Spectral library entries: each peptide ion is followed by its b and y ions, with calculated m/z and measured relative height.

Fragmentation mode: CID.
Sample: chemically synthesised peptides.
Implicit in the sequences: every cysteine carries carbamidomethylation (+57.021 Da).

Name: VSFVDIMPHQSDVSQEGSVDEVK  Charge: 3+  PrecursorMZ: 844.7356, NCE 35
m/z 334.176 intensidad 0.040 b3
m/z 375.224 intensidad 0.101 y3
m/z 431.711 intensidad 0.040 y8^2
m/z 433.245 intensidad 0.051 b4
m/z 490.251 intensidad 0.051 y4
m/z 495.741 intensidad 0.020 y9^2
m/z 539.257 intensidad 0.030 y10^2
m/z 548.271 intensidad 0.071 b5
m/z 588.791 intensidad 0.020 y11^2
m/z 589.319 intensidad 0.040 y5
m/z 621.303 intensidad 0.010 b11^2
m/z 646.304 intensidad 0.020 y12^2
m/z 661.356 intensidad 0.111 b6
m/z 676.351 intensidad 0.061 y6
m/z 678.816 intensidad 0.071 b12^2
m/z 689.820 intensidad 0.010 y13^2
m/z 728.350 intensidad 0.061 b13^2
m/z 733.373 intensidad 0.252 y7
m/z 753.850 intensidad 0.051 y14^2
m/z 771.867 intensidad 0.061 b14^2
m/z 792.396 intensidad 0.172 b7
m/z 822.379 intensidad 0.091 y15^2
m/z 835.896 intensidad 0.192 b15^2
m/z 862.415 intensidad 0.232 y8
m/z 870.905 intensidad 0.737 y16^2
m/z 889.449 intensidad 0.010 b8
m/z 900.417 intensidad 0.162 b16^2
m/z 928.928 intensidad 0.071 b17^2
m/z 936.426 intensidad 0.707 y17^2
m/z 972.444 intensidad 0.020 b18^2
m/z 990.474 intensidad 0.071 y9
m/z 992.968 intensidad 0.212 y18^2
m/z 1021.978 intensidad 0.030 b19^2
m/z 1026.508 intensidad 0.030 b9
m/z 1050.481 intensidad 1.000 y19^2
m/z 1077.506 intensidad 0.141 y10
m/z 1079.491 intensidad 0.354 b20^2
m/z 1100.015 intensidad 0.485 y20^2
m/z 1144.013 intensidad 0.081 b21^2
m/z 1154.566 intensidad 0.010 b10
m/z 1173.550 intensidad 0.344 y21^2
m/z 1176.574 intensidad 0.040 y11
m/z 1193.547 intensidad 0.091 b22^2
m/z 1217.066 intensidad 0.121 y22^2
m/z 1356.625 intensidad 0.020 b12
m/z 1378.633 intensidad 0.020 y13
m/z 1455.694 intensidad 0.030 b13
m/z 1542.726 intensidad 0.020 b14

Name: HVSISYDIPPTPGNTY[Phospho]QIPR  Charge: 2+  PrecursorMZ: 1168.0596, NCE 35
m/z 437.251 intensidad 0.010 b4
m/z 524.283 intensidad 0.010 b5
m/z 687.346 intensidad 0.020 b6
m/z 710.835 intensidad 0.040 y12^2
m/z 756.344 intensidad 0.010 y5
m/z 767.377 intensidad 0.010 y13^2
m/z 802.373 intensidad 0.240 b7
m/z 857.392 intensidad 0.030 y6
m/z 915.457 intensidad 0.560 b8
m/z 971.435 intensidad 0.030 y7
m/z 1012.510 intensidad 0.030 b9
m/z 1028.456 intensidad 0.090 y8
m/z 1049.996 intensidad 0.020 y18^2
m/z 1109.563 intensidad 0.040 b10
m/z 1125.509 intensidad 0.250 y9
m/z 1210.610 intensidad 0.090 b11
m/z 1226.557 intensidad 0.110 y10
m/z 1323.609 intensidad 0.120 y11
m/z 1420.662 intensidad 1.000 y12
m/z 1478.727 intensidad 0.010 b14
m/z 1533.746 intensidad 0.110 y13
m/z 1648.773 intensidad 0.040 y14
m/z 1811.836 intensidad 0.020 y15
m/z 1898.868 intensidad 0.030 y16

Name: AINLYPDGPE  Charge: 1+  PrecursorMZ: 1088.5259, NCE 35
m/z 412.255 intensidad 0.020 b4
m/z 514.214 intensidad 1.000 y5
m/z 575.319 intensidad 0.090 b5
m/z 677.278 intensidad 0.180 y6
m/z 787.398 intensidad 0.030 b7
m/z 790.362 intensidad 0.040 y7
m/z 844.420 intensidad 0.110 b8
m/z 904.405 intensidad 0.060 y8
m/z 941.473 intensidad 0.020 b9

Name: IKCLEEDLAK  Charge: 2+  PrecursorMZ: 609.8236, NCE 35
m/z 218.150 intensidad 0.020 y2
m/z 242.186 intensidad 0.120 b2
m/z 331.234 intensidad 0.100 y3
m/z 402.217 intensidad 0.130 b3
m/z 446.261 intensidad 0.070 y4
m/z 489.234 intensidad 0.030 y8^2
m/z 515.301 intensidad 0.040 b4
m/z 553.282 intensidad 0.420 y9^2
m/z 575.304 intensidad 0.110 y5
m/z 644.344 intensidad 0.060 b5
m/z 704.346 intensidad 0.150 y6
m/z 773.386 intensidad 0.050 b6
m/z 817.430 intensidad 0.270 y7
m/z 888.413 intensidad 0.120 b7
m/z 977.461 intensidad 1.000 y8
m/z 1001.497 intensidad 0.040 b8
m/z 1072.534 intensidad 0.090 b9

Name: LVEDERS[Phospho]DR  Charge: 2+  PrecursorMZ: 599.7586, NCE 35
m/z 175.119 intensidad 0.430 y1
m/z 213.160 intensidad 0.220 b2
m/z 290.146 intensidad 0.970 y2
m/z 342.202 intensidad 0.120 b3
m/z 371.690 intensidad 0.090 b6^2
m/z 429.161 intensidad 0.280 y6^2
m/z 455.189 intensidad 0.150 b7^2
m/z 457.144 intensidad 1.000 y3
m/z 493.682 intensidad 0.840 y7^2
m/z 512.703 intensidad 0.030 b8^2
m/z 543.217 intensidad 0.400 y8^2
m/z 586.272 intensidad 0.360 b5
m/z 613.245 intensidad 0.320 y4
m/z 742.288 intensidad 0.730 y5
m/z 857.315 intensidad 0.360 y6
m/z 909.371 intensidad 0.570 b7
m/z 986.357 intensidad 0.340 y7
m/z 1024.398 intensidad 0.710 b8

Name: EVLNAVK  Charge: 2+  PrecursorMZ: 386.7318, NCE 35
m/z 147.113 intensidad 0.809 y1
m/z 229.118 intensidad 0.128 b2
m/z 246.181 intensidad 0.553 y2
m/z 272.676 intensidad 0.277 y5^2
m/z 317.218 intensidad 0.851 y3
m/z 342.202 intensidad 0.021 b3
m/z 431.261 intensidad 1.000 y4
m/z 527.282 intensidad 0.340 b5
m/z 544.345 intensidad 0.617 y5
m/z 626.351 intensidad 0.064 b6

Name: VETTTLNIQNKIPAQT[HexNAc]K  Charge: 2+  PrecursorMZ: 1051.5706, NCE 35
m/z 645.345 intensidad 0.020 b6
m/z 747.388 intensidad 0.180 y5
m/z 759.388 intensidad 0.020 b7
m/z 785.944 intensidad 0.080 y12^2
m/z 826.454 intensidad 0.010 b15^2
m/z 836.467 intensidad 0.190 y13^2
m/z 860.472 intensidad 0.040 y6
m/z 872.472 intensidad 0.040 b8
m/z 886.991 intensidad 0.010 y14^2
m/z 937.515 intensidad 0.020 y15^2
m/z 988.567 intensidad 0.020 y7
m/z 1000.531 intensidad 0.020 b9
m/z 1002.036 intensidad 0.010 y16^2
m/z 1102.610 intensidad 0.020 y8
m/z 1114.574 intensidad 0.030 b10
m/z 1230.669 intensidad 0.030 y9
m/z 1242.669 intensidad 0.090 b11
m/z 1343.753 intensidad 0.010 y10
m/z 1355.753 intensidad 1.000 b12
m/z 1452.806 intensidad 0.020 b13
m/z 1457.796 intensidad 0.040 y11
m/z 1523.843 intensidad 0.050 b14
m/z 1570.880 intensidad 0.010 y12
m/z 1651.901 intensidad 0.060 b15

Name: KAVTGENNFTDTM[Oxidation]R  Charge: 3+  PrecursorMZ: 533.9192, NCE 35
m/z 175.119 intensidad 0.020 y1
m/z 200.631 intensidad 0.020 b4^2
m/z 229.142 intensidad 0.020 b5^2
m/z 269.618 intensidad 0.020 y4^2
m/z 320.142 intensidad 0.130 y5^2
m/z 322.154 intensidad 0.030 y2
m/z 350.685 intensidad 0.030 b7^2
m/z 393.676 intensidad 0.230 y6^2
m/z 407.706 intensidad 0.130 b8^2
m/z 423.202 intensidad 0.210 y3
m/z 450.698 intensidad 0.210 y7^2
m/z 457.277 intensidad 0.050 b5
m/z 481.241 intensidad 0.800 b9^2
m/z 507.719 intensidad 0.090 y8^2
m/z 538.229 intensidad 0.060 y4
m/z 572.240 intensidad 0.020 y9^2
m/z 586.320 intensidad 0.020 b6
m/z 589.278 intensidad 0.210 b11^2
m/z 639.277 intensidad 1.000 y5
m/z 639.802 intensidad 0.230 b12^2
m/z 651.275 intensidad 0.010 y11^2
m/z 700.362 intensidad 0.250 b7
m/z 713.319 intensidad 0.070 b13^2
m/z 736.328 intensidad 0.030 y13^2
m/z 786.345 intensidad 0.090 y6
m/z 814.405 intensidad 0.220 b8
m/z 900.388 intensidad 0.020 y7
m/z 961.474 intensidad 0.060 b9

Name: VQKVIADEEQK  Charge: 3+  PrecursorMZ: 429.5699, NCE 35
m/z 147.113 intensidad 0.020 y1
m/z 228.134 intensidad 0.220 b2
m/z 275.171 intensidad 0.140 y2
m/z 284.694 intensidad 0.070 b5^2
m/z 320.213 intensidad 0.080 b6^2
m/z 324.645 intensidad 0.060 y5^2
m/z 356.229 intensidad 0.040 b3
m/z 360.164 intensidad 0.150 y6^2
m/z 377.727 intensidad 0.140 b7^2
m/z 404.214 intensidad 0.080 y3
m/z 416.706 intensidad 0.050 y7^2
m/z 442.248 intensidad 0.030 b8^2
m/z 455.298 intensidad 0.090 b4
m/z 466.240 intensidad 0.020 y8^2
m/z 506.769 intensidad 0.120 b9^2
m/z 530.288 intensidad 1.000 y9^2
m/z 533.257 intensidad 0.240 y4
m/z 568.382 intensidad 0.140 b5
m/z 570.798 intensidad 0.040 b10^2
m/z 594.317 intensidad 0.500 y10^2
m/z 639.419 intensidad 0.070 b6
m/z 648.284 intensidad 0.400 y5
m/z 719.321 intensidad 0.340 y6
m/z 754.446 intensidad 0.020 b7
m/z 832.405 intensidad 0.060 y7
m/z 931.473 intensidad 0.050 y8

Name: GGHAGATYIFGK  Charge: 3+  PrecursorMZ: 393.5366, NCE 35
m/z 147.113 intensidad 0.020 y1
m/z 176.105 intensidad 0.020 y3^2
m/z 204.134 intensidad 0.080 y2
m/z 226.106 intensidad 0.020 b6^2
m/z 232.647 intensidad 0.420 y4^2
m/z 252.109 intensidad 0.010 b3
m/z 276.630 intensidad 0.290 b7^2
m/z 314.179 intensidad 0.640 y5^2
m/z 323.146 intensidad 0.010 b4
m/z 351.203 intensidad 0.970 y3
m/z 358.162 intensidad 0.610 b8^2
m/z 364.703 intensidad 0.350 y6^2
m/z 380.168 intensidad 0.010 b5
m/z 414.704 intensidad 0.490 b9^2
m/z 451.205 intensidad 0.200 b6
m/z 464.287 intensidad 1.000 y4
m/z 488.238 intensidad 0.110 b10^2
m/z 516.749 intensidad 0.040 b11^2
m/z 552.253 intensidad 0.300 b7
m/z 627.350 intensidad 0.460 y5
m/z 715.316 intensidad 0.280 b8
m/z 728.398 intensidad 0.020 y6

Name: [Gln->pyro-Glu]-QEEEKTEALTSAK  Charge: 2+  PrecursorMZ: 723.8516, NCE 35
m/z 218.150 intensidad 0.020 y2
m/z 241.082 intensidad 0.100 b2
m/z 305.182 intensidad 0.110 y3
m/z 370.124 intensidad 0.070 b3
m/z 406.230 intensidad 0.200 y4
m/z 464.698 intensidad 0.020 b8^2
m/z 474.772 intensidad 0.110 y9^2
m/z 499.167 intensidad 0.050 b4
m/z 519.314 intensidad 0.150 y5
m/z 521.240 intensidad 0.050 b9^2
m/z 539.293 intensidad 0.180 y10^2
m/z 571.764 intensidad 0.020 b10^2
m/z 590.351 intensidad 0.310 y6
m/z 603.814 intensidad 0.060 y11^2
m/z 627.262 intensidad 0.040 b5
m/z 650.799 intensidad 0.010 b12^2
m/z 728.310 intensidad 0.030 b6
m/z 820.441 intensidad 1.000 y8
m/z 857.352 intensidad 0.090 b7
m/z 928.389 intensidad 0.110 b8
m/z 948.536 intensidad 0.240 y9
m/z 1041.474 intensidad 0.070 b9
m/z 1077.579 intensidad 0.030 y10
m/z 1142.521 intensidad 0.020 b10
m/z 1229.553 intensidad 0.010 b11
m/z 1300.590 intensidad 0.030 b12